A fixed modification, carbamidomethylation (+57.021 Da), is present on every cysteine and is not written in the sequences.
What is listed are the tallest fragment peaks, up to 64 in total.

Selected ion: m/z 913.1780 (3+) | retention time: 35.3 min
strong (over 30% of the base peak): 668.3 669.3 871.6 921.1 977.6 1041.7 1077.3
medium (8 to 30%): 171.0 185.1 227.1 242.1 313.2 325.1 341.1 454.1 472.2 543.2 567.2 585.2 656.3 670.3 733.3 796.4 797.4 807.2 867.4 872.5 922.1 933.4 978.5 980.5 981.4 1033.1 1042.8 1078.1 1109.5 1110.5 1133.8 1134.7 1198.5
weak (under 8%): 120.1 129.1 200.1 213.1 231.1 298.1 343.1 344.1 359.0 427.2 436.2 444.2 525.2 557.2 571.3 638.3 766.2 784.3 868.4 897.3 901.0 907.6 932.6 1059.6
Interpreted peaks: 571.3 [y5], 668.3 [y6 +P], 796.4 [y7 +K], 867.4 [y8 +A], 980.5 [y9 +L], 1109.5 [y10 +E], 733.3 [y13^2 +QDI], 807.2 [y14^2 +F], 871.6 [y15^2 +E], 921.1 [y16^2 +V], 977.6 [y17^2 +L], 1041.7 [y18^2 +Q], 1077.3 [y19^2 +A], 1133.8 [y20^2 +L], 1198.5 [y21^2 +E], 171.0 [b2 +LG], 242.1 [b3 +A], 343.1 [b4 +T], 472.2 [b5 +E], 585.2 [b6 +L], 656.3 [b7 +A], 784.3 [b8 +Q], 897.3 [b9 +L], 325.1 [b4-H2O], 454.1 [b5-H2O], 567.2 [b6-H2O], 638.3 [b7-H2O], 766.2 [b8-H2O], 444.2 [a5], 557.2 [a6], 120.1 [F immonium], 797.4 [y7 M+1], 868.4 [y8 M+1], 981.4 [y9 M+1], 1110.5 [y10 M+1]
Rank 1: LGATELAQLVEFQDIELAKPPVLSR
Assignment confidence: firm, 99%
Modified residues: none
Formula: C124H205N31O38
Monoisotopic mass: 2736.5062 Da
Share of listed intensity explained: 68%
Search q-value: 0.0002
Source protein: Protein virilizer (vir, Q9W1R5)
Position in protein: 1509-1533
Protein's organism: Drosophila melanogaster
Observed mass: 2736.512 Da
Order not shown by the fragments: L1-G2, Q13-I15, P21-R25

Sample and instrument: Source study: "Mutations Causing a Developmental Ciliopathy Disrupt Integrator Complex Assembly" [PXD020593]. The study's record names Drosophila melanogaster and Homo sapiens. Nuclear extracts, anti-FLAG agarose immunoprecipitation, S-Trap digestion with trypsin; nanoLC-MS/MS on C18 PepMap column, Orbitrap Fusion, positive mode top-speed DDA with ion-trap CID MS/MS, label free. The enzyme used for digestion was trypsin. Mass spectrometer: Orbitrap Fusion. MS2 resolution: low (0.5 m/z tolerance).